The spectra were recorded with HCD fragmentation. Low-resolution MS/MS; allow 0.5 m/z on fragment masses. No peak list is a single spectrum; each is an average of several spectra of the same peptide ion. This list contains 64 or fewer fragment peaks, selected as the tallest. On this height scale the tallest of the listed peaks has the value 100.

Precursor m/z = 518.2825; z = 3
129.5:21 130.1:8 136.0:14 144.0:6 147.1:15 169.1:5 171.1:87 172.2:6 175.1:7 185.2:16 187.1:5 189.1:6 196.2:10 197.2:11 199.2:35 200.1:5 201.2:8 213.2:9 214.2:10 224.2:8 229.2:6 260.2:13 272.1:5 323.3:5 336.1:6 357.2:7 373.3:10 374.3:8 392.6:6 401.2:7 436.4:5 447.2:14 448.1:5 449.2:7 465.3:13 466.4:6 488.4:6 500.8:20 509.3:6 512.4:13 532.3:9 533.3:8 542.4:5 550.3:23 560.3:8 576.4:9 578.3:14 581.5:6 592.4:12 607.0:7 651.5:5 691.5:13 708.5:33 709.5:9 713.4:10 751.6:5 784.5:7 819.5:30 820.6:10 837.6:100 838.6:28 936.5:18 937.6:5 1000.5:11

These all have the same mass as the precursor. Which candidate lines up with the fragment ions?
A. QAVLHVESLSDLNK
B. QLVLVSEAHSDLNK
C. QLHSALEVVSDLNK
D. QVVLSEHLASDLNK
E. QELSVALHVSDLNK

B
Ion types: b and y; matched: 4 for A, 11 for B, 4 for C, 4 for D and 3 for E.

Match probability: 99%
Assignments: y(1)-17 130.1, y(1) 147.1, b(3)^2 171.1, a(2) 214.2, b(2)-18 224.2, b(3)-18 323.3, b(4)-18 436.4, y(9)^2 500.8, precursor-18^3 512.4, y(10)^2 550.3, y(5) 576.4, y(11)^2 607.0, y(6) 713.4, y(7) 784.5, y(9) 1000.5